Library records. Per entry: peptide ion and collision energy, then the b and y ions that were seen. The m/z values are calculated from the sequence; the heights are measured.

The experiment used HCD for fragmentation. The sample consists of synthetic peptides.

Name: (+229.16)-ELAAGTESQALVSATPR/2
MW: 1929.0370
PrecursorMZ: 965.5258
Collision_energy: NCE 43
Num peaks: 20
175.119 35 y1
272.172 34 y2
359.213 100 b1
472.297 59 b2
543.334 51 b3
614.371 30 b4
630.357 9 y6
671.393 19 b5
743.441 7 y7
772.440 12 b6
901.483 18 b7
942.537 7 y9
1029.569 16 y10
1116.573 7 b9
1187.611 9 b10
1300.695 6 b11
1316.680 11 y13
1387.718 9 y14
1458.755 8 y15
1571.839 9 y16

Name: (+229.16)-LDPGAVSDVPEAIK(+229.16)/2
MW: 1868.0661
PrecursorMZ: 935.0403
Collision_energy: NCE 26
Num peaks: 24
343.254 10 b1
376.276 18 y1
458.281 100 b2
489.360 5 y2
560.397 9 y3
612.355 2 b4
683.393 6 b5
706.403 4 y12++
763.917 1 y13++
782.461 8 b6
786.492 27 y5
869.493 2 b7
885.561 23 y6
984.520 22 b8
1000.588 3 y7
1083.588 14 b9
1087.620 8 y8
1186.688 4 y9
1309.684 3 b11
1314.747 1 y11
1380.721 3 b12
1411.799 42 y12
1493.805 5 b13
1526.826 4 y13

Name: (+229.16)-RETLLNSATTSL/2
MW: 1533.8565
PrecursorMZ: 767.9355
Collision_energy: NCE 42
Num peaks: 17
132.102 17 y1
219.134 45 y2
320.182 4 y3
386.271 11 b1
478.790 100 b6++
515.314 6 b2
522.306 100 b7++
557.825 47 b8++
608.348 15 b9++
616.362 6 b3
658.872 2 b10++
729.446 14 b4
842.530 13 b5
956.573 18 b6
1043.605 12 b7
1114.642 7 b8
1215.689 3 b9

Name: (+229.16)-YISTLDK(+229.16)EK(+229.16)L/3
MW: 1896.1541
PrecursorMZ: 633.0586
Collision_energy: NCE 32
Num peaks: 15
393.234 19 b1
488.334 100 y4++
489.360 11 y2
506.318 8 b2
545.847 6 y5++
593.350 4 b3
602.389 6 y6++
640.387 6 b7++
652.913 5 y7++
694.397 2 b4
696.429 21 y8++
704.908 11 b8++
752.971 20 y9++
807.481 2 b5
922.508 24 b6

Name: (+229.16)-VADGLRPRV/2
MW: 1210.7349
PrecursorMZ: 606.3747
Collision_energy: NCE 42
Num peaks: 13
274.187 2 y2
329.239 41 b1
349.227 16 y6++
371.240 34 y3
400.276 20 b2
421.258 19 b6++
469.785 4 b7++
515.303 100 b3
547.835 60 b8++
572.324 20 b4
685.408 18 b5
697.447 49 y6
883.511 5 y8

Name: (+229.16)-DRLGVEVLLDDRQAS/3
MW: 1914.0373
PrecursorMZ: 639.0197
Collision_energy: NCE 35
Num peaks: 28
106.050 6 y1
177.087 5 y2
251.153 10 b2++
305.146 1 y3
307.695 1 b3++
336.206 4 b4++
345.197 7 b1
385.740 6 b5++
450.261 67 b6++
461.247 37 y4
499.795 35 b7++
556.337 51 b8++
576.274 82 y5
612.879 24 b9++
670.393 100 b10++
671.404 17 b4
691.301 24 y6
727.906 34 b11++
770.472 2 b5
785.931 7 y14++
804.385 29 y7
805.957 4 b12++
899.515 8 b6
917.469 17 y8
998.583 4 b7
1016.537 11 y9
1111.667 4 b8
1145.580 3 y10

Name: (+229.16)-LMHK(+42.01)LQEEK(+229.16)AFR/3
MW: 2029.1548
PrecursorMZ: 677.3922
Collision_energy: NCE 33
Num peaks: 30
175.119 100 y1
322.187 9 y2
343.254 78 b1
375.745 36 y4++
391.233 85 b4++
393.224 25 y3
440.266 48 y5++
447.775 29 b5++
474.295 51 b2
504.787 6 y6++
511.805 33 b6++
568.817 17 y7++
576.326 11 b7++
611.354 50 b3
625.359 31 y8++
710.411 46 y9++
750.482 14 y4
778.941 77 y10++
781.459 31 b4
819.476 33 b9++
844.461 71 y11++
854.995 12 b10++
879.525 13 y5
894.543 20 b5
928.529 76 b11++
1008.568 11 y6
1136.626 20 y7
1151.644 10 b7
1249.710 16 y8
1280.687 12 b8

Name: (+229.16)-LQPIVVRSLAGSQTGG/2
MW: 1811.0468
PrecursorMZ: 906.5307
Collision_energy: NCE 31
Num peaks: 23
234.108 7 y3
343.254 69 b1
362.167 4 y4
471.313 100 b2
561.863 3 b8++
618.406 4 b9++
653.924 5 b10++
681.450 8 b4
682.435 7 b11++
725.951 6 b12++
780.518 11 b5
789.980 23 b13++
840.504 38 b14++
869.015 29 b15++
879.586 6 b6
933.475 5 y10
1032.543 7 y11
1131.612 6 y12
1244.696 4 y13
1306.841 3 b10
1341.749 75 y14
1450.894 3 b12
1469.807 28 y15

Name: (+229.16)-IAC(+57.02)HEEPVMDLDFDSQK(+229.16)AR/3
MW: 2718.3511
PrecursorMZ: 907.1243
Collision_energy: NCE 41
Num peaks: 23
175.119 35 y1
246.156 8 y2
343.254 78 b1
356.194 20 b4++
366.240 2 y4++
409.756 11 y5++
414.291 79 b2
420.715 17 b5++
485.237 10 b6++
533.763 6 b7++
540.804 3 y7++
574.322 100 b3
603.414 3 y3
711.381 23 b4
731.473 3 y4
818.505 30 y5
840.424 13 b5
933.531 4 y6
969.466 8 b6
1080.600 12 y7
1195.627 3 y8
1308.711 5 y9
1423.738 2 y10

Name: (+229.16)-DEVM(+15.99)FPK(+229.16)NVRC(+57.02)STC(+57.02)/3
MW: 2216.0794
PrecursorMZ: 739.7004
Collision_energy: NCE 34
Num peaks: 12
179.048 70 y1
280.096 25 y2
345.197 100 b1
474.240 100 b2
573.308 65 b3
661.365 5 b7++
675.845 45 y9++
683.260 10 y5
720.344 15 b4
782.328 5 y6
896.371 10 y7
1350.682 10 y9

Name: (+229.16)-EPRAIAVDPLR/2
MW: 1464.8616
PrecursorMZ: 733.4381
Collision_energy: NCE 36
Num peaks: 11
175.119 22 y1
288.203 1 y2
359.213 6 b1
385.256 100 y3
541.314 10 b8++
554.335 12 y10++
589.840 2 b9++
612.367 2 b3
854.509 1 y8
966.593 1 b7
1081.620 41 b8

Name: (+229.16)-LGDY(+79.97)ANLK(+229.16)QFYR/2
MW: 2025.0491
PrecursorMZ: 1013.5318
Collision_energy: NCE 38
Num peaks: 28
175.119 41 y1
338.182 17 y2
343.254 64 b1
400.276 20 b2
485.251 17 y3
515.303 100 b3
542.329 1 y6++
599.351 2 y7++
613.309 19 y4
634.869 2 y8++
707.381 8 b8++
756.384 20 y9++
758.332 7 b4
771.410 8 b9++
813.898 2 y10++
829.369 4 b5
842.408 9 y11++
844.944 5 b10++
926.476 11 b11++
970.567 12 y5
1056.496 4 b7
1083.651 7 y6
1197.694 4 y7
1268.731 5 y8
1511.761 9 y9
1626.788 1 y10
1683.809 3 y11
1851.945 1 b11